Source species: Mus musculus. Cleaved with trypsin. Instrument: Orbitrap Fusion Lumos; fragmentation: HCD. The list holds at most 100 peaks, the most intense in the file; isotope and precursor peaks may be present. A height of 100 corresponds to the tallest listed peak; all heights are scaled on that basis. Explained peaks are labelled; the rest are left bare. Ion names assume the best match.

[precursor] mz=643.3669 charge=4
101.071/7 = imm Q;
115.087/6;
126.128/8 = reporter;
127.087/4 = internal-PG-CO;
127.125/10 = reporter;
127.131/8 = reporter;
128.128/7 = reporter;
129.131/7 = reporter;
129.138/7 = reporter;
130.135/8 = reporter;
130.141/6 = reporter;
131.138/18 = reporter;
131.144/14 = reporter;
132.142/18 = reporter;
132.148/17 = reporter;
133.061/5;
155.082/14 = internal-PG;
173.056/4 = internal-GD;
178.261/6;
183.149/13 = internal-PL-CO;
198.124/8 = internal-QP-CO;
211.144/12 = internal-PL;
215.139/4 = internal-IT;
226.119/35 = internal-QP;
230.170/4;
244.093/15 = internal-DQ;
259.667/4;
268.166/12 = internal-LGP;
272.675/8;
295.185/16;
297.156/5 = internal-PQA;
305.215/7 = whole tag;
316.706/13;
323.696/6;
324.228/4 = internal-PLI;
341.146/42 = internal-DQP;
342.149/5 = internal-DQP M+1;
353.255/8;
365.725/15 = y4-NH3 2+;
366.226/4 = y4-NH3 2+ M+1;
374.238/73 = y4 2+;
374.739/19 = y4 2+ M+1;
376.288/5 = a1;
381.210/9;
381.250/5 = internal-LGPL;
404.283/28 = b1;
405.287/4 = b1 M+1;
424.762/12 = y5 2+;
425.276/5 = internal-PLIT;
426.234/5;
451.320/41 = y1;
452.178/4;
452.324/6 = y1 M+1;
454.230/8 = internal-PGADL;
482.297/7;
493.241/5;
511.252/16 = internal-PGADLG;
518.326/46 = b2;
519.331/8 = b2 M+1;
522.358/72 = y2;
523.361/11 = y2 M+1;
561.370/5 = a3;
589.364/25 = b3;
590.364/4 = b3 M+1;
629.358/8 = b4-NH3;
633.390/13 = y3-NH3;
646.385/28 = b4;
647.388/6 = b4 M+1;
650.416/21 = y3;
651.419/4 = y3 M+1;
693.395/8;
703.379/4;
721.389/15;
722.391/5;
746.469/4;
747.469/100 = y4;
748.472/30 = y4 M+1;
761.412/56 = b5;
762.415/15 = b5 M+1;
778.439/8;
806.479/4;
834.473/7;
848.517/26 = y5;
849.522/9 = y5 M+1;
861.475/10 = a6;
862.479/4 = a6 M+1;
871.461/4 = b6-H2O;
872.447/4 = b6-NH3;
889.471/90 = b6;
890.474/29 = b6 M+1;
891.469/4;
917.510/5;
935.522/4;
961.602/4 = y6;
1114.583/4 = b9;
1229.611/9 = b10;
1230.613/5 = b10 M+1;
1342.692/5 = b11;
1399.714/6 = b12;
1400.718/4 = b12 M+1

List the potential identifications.
* (tmtpro)-VNAGDQPGADLGPLITPQAK(tmtpro) - 0.99

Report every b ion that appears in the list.
b1, b2, b3, b4, b5, b6, b9, b10, b11 and b12.

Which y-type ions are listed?
y1, y2, y3, y4, y5 and y6.